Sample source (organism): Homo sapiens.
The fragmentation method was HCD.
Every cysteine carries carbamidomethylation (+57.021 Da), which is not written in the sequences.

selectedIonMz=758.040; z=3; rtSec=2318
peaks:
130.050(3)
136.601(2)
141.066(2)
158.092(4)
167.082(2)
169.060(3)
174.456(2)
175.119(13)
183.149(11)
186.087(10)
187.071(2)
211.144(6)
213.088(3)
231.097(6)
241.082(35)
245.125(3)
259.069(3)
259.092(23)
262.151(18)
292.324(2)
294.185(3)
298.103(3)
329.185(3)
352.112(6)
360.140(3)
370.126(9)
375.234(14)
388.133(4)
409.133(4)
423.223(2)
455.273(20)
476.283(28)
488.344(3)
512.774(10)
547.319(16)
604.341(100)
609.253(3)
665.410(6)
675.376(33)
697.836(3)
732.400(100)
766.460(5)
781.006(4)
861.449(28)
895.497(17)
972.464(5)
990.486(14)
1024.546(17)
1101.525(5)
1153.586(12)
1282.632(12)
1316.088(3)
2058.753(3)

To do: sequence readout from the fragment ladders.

Precursor m/z = 758.040, charge = 3+, neutral mass = 2271.098 Da.

y ions read from the C-terminal end; the starting point is water plus a proton (19.018):
y1 175.119: +156.101 = R
y2 262.151: +87.032 = S
y3 375.234: +113.083 = L/I
y4 476.283: +101.049 = T
y5 547.319: +71.036 = A
y6 604.341: +57.022 = G
y7 675.376: +71.035 = A
y8 732.400: +57.024 = G
y9 861.449: +129.049 = E
y10 990.486: +129.037 = E
MH+ - last y ion: 1281.62 = unidentified residues

b ladder as read from the N-terminus, with a proton (1.007) as the base:
b2 186.087: +185.080 = a mass that would fit A + N, or G + Q
b4 455.273: +269.186 = a mass that would fit L/I + R
b6 665.410: +210.137 = a mass that would fit L/I + P
b7 766.460: +101.050 = T
b8 895.497: +129.037 = E
b9 1024.546: +129.049 = E
b10 1153.586: +129.040 = E
b11 1282.632: +129.046 = E

Reading, N- to C-terminus: [185.080][269.186][210.137]TEEEEEEGAGATLSR (unresolved stretches are given as masses). Any L could be I.

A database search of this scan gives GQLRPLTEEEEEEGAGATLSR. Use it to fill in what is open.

185.080 = GQ (calculated 185.080)
269.186 = LR (calculated 269.185)
210.137 = PL (calculated 210.137)
Total: 2271.098 Da calculated, 2271.098 Da from the precursor.

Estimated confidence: 99%
Ions assigned: 175.12 -> y1 +R, 262.15 -> y2 +S, 375.23 -> y3 +L, 476.28 -> y4 +T, 547.32 -> y5 +A, 604.34 -> y6 +G, 675.38 -> y7 +A, 732.40 -> y8 +G, 861.45 -> y9 +E, 990.49 -> y10 +E, 186.09 -> b2 +GQ, 455.27 -> b4 +LR, 665.41 -> b6 +PL, 766.46 -> b7 +T, 895.50 -> b8 +E, 1024.55 -> b9 +E, 512.77 -> b9^2, 1153.59 -> b10 +E, 1282.63 -> b11 +E, 245.13 -> y2-NH3, 329.19 -> y7-H2O^2, 1101.53 -> y11-H2O, 169.06 -> b2-NH3, 158.09 -> a2, 183.15 -> internal PL-CO, 187.07 -> internal EG, 211.14 -> internal PL, 213.09 -> internal TE-H2O, 231.10 -> internal TE, 241.08 -> internal EE-H2O, 259.09 -> internal EE, 360.14 -> internal TEE, 370.13 -> internal EEE-H2O, 388.13 -> internal EEE